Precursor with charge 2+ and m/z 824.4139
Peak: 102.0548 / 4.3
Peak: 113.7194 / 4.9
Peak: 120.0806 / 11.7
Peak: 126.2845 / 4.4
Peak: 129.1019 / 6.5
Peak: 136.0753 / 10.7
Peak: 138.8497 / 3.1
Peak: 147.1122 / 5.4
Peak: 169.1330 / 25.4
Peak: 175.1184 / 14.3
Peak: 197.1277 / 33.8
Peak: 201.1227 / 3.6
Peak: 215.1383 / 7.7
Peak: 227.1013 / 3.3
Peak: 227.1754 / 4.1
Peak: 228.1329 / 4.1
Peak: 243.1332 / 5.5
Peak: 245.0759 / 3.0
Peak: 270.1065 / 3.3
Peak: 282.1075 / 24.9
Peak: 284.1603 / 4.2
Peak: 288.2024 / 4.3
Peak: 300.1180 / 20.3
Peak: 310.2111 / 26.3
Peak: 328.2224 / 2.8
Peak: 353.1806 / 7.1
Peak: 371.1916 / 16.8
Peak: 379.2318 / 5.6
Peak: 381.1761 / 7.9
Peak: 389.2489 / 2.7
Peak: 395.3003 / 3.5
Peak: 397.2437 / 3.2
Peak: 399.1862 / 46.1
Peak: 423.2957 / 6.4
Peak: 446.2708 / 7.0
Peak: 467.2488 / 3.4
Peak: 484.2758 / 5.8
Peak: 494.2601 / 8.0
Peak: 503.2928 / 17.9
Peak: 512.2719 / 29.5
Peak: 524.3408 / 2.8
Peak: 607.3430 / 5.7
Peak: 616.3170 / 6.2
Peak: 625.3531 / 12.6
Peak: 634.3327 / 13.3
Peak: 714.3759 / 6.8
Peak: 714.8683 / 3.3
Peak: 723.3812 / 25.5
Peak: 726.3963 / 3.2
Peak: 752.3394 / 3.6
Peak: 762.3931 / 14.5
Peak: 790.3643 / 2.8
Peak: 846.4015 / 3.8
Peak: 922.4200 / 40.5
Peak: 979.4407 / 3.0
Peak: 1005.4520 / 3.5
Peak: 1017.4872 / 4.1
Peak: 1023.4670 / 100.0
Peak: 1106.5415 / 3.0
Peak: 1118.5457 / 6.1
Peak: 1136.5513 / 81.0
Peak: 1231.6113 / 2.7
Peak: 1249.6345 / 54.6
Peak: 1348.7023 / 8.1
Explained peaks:
- y1, 175.1184
- y2, 288.2024
- y3, 389.2489
- y4, 446.2708
- y5, 503.2928
- y6, 634.3327
- y7, 762.3931
- y8, 922.4200
- y9, 1023.4670
- y10, 1136.5513
- y11, 1249.6345
- y12, 1348.7023
- y13 2+, 723.3812
- b3, 300.1180
- b4, 399.1862
- b5, 512.2719
- b6, 625.3531
- b7, 726.3963
- y6-H2O, 616.3170
- y9-H2O, 1005.4520
- y10-H2O, 1118.5457
- y13-H2O 2+, 714.3759
- y13-NH3 2+, 714.8683
- b3-H2O, 282.1075
- b4-H2O, 381.1761
- b5-H2O, 494.2601
- b6-H2O, 607.3430
- a4, 371.1916
- a5, 484.2758
- int PV-CO, 169.1330
- int PV, 197.1277
- int LT, 215.1383
- int LL, 227.1754
- int SPV, 284.1603
- int PVL, 310.2111
- int LLT, 328.2224
- int SPVL, 397.2437
- int PVLL, 423.2957
- int PVLLT, 524.3408
Possible identities:
* DSPVLLTC(cam)QMGGTLR (0.99)
Molecular formula: C68H118N20O23S2 | Calculated monoisotopic mass: 1646.8120 Da | Precursor error: +0.7 ppm | Share of listed intensity explained: 86% | Bonds covered: 13 of 14 | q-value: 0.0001 | Protein: Rhodanese domain-containing protein (Mp_3g12160, A0AAF6AZZ4) | Species: Marchantia polymorpha | Precursor neutral mass: 1646.813 Da | Residues whose order the peaks leave open: D1-S2

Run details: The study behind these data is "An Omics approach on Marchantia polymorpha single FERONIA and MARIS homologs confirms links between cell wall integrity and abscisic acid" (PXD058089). organism=Marchantia polymorpha. The peptides come from proteins digested with trypsin. The instrument in this experiment was Q Exactive Plus; ions were fragmented by HCD.